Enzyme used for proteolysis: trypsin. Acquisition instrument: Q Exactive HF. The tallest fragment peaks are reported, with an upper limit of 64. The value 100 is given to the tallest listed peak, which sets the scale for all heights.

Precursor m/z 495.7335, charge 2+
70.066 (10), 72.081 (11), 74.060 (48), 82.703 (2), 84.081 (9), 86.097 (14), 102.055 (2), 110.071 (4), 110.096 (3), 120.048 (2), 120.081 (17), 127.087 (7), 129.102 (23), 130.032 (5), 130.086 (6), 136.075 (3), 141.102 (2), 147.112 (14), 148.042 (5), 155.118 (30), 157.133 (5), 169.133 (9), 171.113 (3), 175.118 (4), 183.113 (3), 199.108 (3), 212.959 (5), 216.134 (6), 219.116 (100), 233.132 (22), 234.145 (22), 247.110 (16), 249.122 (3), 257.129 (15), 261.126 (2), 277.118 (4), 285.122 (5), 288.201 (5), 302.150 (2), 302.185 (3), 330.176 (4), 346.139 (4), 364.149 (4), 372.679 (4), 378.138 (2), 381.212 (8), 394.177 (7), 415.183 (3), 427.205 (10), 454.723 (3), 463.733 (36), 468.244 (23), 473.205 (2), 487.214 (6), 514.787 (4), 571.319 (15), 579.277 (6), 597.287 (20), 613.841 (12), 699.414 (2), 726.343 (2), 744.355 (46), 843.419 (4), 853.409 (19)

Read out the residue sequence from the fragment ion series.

The precursor ion (m/z 495.7335, charge 2+) has a neutral mass of 989.452 Da.

y series | from C-terminus | start H2O + H+ (19.018):
y1 147.112: +128.094 = K
y2 234.145: +87.033 = S
y3 381.212: +147.067 = F
y4 468.244: +87.032 = S
y5 597.287: +129.043 = E
y6 744.355: +147.068 = F
y7 843.419: +99.064 = V
Final y -> MH+: 147.04 = M(+15.99)

The b series is read from the N-terminus and starts from a proton (1.007):
b2 247.110: +246.103 = a mass that would fit M(+15.99) + V
b3 394.177: +147.067 = F

The peptide that matches is M[+15.9949]VFESFSK, with a calculated mass of 989.453 Da.

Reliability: firm
Peaks accounted for:
- 147.11: y1
- 234.15: y2
- 381.21: y3
- 468.24: y4
- 597.29: y5
- 744.36: y6
- 372.68: y6(2+)
- 843.42: y7
- 247.11: b2
- 394.18: b3
- 129.10: y1-H2O
- 130.09: y1-NH3
- 216.13: y2-H2O
- 579.28: y5-H2O
- 726.34: y6-H2O
- 183.11: b2-CH4SO
- 120.05: a1
- 219.12: a2
- 463.73: p-CH4SO(2+)
- 487.21: p-NH3(2+)
- 249.12: int. FE-CO
- 277.12: int. FE
- 346.14: int. FES-H2O
- 364.15: int. FES
- 72.08: V immonium
- 84.08: K-NH3 immonium
- 102.06: E immonium
- 120.08: F immonium